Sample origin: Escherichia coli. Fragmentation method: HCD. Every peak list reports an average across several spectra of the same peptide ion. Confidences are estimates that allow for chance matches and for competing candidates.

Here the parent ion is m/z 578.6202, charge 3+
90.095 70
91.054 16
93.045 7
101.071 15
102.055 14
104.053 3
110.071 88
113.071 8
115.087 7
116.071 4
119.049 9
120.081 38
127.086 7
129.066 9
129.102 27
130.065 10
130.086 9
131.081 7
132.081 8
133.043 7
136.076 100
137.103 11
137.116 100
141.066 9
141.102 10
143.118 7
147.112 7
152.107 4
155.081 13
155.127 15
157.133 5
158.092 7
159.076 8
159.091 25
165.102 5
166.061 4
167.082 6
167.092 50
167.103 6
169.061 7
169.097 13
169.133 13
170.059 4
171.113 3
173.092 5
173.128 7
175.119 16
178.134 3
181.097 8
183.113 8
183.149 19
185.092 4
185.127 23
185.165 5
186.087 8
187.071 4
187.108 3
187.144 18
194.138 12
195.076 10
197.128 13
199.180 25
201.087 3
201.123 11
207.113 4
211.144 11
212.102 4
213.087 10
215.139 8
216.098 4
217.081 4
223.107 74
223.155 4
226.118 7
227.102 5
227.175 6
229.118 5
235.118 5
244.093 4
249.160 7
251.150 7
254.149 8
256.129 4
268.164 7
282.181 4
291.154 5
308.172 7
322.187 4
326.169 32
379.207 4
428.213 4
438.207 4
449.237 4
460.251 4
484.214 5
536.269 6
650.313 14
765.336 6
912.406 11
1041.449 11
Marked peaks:
185.127,y1
449.237,y3
536.269,y4
650.313,y5
765.336,y6
912.406,y7
1041.449,y8
159.076,b2
268.164,y2-H2O
141.066,b2-H2O
254.149,b3-H2O
131.081,a2
102.055,imm E
120.081,imm F
136.076,imm Y
First choice: GTLIDGK[Label:13C(6)15N(2)]EFDNSYTR[Label:13C(6)15N(4)], 0.99
Elemental formula: C62[13C]12H114N14[15N]6O27; Matched intensity: 20%; Protein's organism: Escherichia coli